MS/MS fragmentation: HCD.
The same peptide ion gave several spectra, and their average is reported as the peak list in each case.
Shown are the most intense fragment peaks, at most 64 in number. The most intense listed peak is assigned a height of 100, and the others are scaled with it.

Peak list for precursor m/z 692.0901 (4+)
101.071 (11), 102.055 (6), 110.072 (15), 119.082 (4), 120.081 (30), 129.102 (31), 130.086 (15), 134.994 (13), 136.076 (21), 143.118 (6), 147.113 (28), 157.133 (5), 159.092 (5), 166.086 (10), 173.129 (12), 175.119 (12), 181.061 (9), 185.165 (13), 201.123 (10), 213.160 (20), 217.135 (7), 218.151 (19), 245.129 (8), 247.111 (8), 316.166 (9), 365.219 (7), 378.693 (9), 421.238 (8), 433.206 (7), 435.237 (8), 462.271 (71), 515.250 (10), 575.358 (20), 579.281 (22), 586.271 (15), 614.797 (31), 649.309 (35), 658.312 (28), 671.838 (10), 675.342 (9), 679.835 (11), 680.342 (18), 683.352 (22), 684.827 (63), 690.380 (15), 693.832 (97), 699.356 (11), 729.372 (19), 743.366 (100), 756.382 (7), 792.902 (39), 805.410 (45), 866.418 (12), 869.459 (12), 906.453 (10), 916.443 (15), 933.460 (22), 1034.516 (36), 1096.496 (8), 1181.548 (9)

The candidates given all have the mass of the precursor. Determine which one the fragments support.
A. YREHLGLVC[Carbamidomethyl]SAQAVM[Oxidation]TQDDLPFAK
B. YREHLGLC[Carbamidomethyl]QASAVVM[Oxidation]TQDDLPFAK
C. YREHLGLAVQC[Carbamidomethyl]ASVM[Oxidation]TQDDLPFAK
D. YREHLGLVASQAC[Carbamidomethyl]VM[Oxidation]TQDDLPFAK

YREHLGLC[Carbamidomethyl]QASAVVM[Oxidation]TQDDLPFAK, choice B. Matched b and y fragment ions: 19 for A, 24 for B, 19 for C and 19 for D.

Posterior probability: 0.99
Matched peaks: 147.113 = y1 | 218.151 = y2 | 365.219 = y3 | 462.271 = y4 | 575.358 = y5 | 690.380 = y6 | 805.410 = y7 | 933.460 = y8 | 1034.516 = y9 | 1181.548 = y10 | 586.271 = b4 | 699.356 = b5 | 756.382 = b6 | 378.693 = b6^2+ | 869.459 = b7 | 435.237 = b7^2+ | 515.250 = b8^2+ | 579.281 = b9^2+ | 614.797 = b10^2+ | 658.312 = b11^2+ | 693.832 = b12^2+ | 743.366 = b13^2+ | 792.902 = b14^2+ | 866.418 = b15^2+ | 129.102 = y1-18 | 130.086 = y1-17 | 201.123 = y2-17 | 916.443 = y8-17 | 649.309 = b11-18^2+ | 684.827 = b12-18^2+ | 217.135 = internal-PF-28 | 245.129 = internal-PF | 247.111 = internal-VM[Oxidation] | 316.166 = internal-PFA | 101.071 = imm Q | 102.055 = imm E | 110.072 = imm H | 120.081 = imm F | 136.076 = imm Y